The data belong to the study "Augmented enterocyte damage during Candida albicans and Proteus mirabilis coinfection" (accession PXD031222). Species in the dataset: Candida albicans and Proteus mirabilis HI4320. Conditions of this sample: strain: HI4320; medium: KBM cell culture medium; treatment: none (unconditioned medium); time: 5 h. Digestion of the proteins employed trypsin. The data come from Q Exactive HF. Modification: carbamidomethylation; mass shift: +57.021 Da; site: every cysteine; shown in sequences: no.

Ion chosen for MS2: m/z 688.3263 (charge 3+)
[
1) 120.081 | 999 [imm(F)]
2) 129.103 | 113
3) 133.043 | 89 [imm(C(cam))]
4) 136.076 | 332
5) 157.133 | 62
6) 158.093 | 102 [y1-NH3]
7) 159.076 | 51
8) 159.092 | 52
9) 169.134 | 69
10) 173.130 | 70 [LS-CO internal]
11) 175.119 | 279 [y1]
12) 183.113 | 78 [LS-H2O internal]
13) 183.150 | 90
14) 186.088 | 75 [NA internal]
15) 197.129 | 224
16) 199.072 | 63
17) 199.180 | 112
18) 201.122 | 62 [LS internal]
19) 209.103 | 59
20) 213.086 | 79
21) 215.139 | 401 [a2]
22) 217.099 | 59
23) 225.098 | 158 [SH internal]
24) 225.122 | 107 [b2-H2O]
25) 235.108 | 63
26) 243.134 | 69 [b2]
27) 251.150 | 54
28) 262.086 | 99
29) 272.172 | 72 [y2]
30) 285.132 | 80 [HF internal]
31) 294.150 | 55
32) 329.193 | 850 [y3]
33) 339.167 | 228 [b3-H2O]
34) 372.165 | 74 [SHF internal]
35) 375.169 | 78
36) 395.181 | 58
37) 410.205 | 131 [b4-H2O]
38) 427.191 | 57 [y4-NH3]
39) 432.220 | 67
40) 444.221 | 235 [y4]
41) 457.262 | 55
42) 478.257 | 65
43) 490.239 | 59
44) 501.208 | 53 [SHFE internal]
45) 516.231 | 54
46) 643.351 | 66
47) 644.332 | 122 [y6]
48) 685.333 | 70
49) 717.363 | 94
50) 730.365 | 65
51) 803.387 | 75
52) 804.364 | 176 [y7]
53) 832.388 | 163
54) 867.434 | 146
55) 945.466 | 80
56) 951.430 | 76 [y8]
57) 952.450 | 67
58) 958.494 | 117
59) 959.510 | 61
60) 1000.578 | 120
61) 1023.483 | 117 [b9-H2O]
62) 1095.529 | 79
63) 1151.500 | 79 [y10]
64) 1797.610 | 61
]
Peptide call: ELNALSHFEAFCSLN[+0.9840]GPR (confidence 0.99)
Theoretical neutral mass: 2061.9578 Da; Error: -0.4 ppm; Matched intensity: 59%; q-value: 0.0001; Measured neutral mass: 2061.957 Da; Order not shown by the fragments: E1-L2, N3-F8, E9-A10, S13-L14